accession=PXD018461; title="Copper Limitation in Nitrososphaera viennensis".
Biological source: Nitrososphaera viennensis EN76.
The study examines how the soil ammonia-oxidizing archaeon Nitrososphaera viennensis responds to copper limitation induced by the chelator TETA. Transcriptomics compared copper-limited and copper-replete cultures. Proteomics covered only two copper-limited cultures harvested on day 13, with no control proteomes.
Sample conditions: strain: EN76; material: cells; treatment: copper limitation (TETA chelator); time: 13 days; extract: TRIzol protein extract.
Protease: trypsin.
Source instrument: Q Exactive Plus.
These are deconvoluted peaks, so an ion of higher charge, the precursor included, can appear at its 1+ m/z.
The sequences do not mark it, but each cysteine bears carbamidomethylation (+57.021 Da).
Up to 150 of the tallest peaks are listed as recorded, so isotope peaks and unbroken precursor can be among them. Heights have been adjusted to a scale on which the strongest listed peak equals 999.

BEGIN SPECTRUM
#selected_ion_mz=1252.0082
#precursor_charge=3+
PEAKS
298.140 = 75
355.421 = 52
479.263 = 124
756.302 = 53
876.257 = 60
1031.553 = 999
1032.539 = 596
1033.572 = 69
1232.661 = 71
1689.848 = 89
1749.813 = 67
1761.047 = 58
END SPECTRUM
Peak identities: 479.263 y4 | 1031.553 y9 | 1689.848 y16 | 298.140 int PEA
Match: LVTDPEALSVIKWPVLGVFGSADQSIPVEQVNAFK - 60%
Measured neutral mass: 3753.003 Da